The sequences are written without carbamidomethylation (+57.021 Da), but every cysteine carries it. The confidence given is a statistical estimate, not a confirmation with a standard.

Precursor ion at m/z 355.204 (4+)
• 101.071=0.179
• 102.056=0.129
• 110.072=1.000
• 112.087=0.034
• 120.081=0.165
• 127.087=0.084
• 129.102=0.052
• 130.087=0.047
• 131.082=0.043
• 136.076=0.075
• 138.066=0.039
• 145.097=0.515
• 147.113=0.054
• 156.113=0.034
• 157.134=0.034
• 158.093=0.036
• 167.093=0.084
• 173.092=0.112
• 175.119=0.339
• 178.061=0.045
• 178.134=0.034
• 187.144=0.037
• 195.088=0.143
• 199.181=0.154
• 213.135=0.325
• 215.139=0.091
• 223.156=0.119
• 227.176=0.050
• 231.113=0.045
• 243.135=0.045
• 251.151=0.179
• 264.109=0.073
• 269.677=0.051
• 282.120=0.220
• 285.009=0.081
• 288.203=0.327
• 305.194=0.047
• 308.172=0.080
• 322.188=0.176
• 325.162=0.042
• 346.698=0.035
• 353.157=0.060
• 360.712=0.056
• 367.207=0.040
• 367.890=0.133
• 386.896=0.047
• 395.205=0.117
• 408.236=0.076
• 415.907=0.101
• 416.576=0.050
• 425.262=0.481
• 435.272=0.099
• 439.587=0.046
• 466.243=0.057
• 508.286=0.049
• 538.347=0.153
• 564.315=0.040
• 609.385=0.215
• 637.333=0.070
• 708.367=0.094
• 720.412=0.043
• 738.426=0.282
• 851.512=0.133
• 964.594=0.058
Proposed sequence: TASGHLIEALHLR - firm
Modifications: none; Elemental formula: C62H104N20O18; Neutral mass: 1416.787 Da; Residues the ladder does not order: none
Ions assigned: 102.056 is imm. E; 110.072 is imm. H; 112.087 is imm. R-NH3; 145.097 is a2; 158.093 is y1-NH3; 167.093 is internal GH-CO; 173.092 is b2; 175.119 is y1; 195.088 is internal GH; 199.181 is internal LI-CO; 213.135 is y3 2+; 215.139 is internal IE-CO; 223.156 is internal HL-CO; 227.176 is internal LI; 243.135 is internal IE; 251.151 is internal HL; 264.109 is internal SGH-H2O; 269.677 is y4 2+; 282.120 is internal SGH; 288.203 is y2; 305.194 is y5 2+; 308.172 is internal GHL; 322.188 is internal ALH; 353.157 is internal ASGH; 360.712 is y6-H2O 2+; 367.890 is y9 3+; 386.896 is y10 3+; 395.205 is internal SGHL; 408.236 is y3-NH3; 415.907 is y11 3+; 425.262 is y3; 435.272 is internal ALHL; 439.587 is y12 3+; 538.347 is y4; 609.385 is y5; 720.412 is y6-H2O; 738.426 is y6; 851.512 is y7; 964.594 is y8

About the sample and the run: Protease used: trypsin. Fragmentation was carried out by HCD.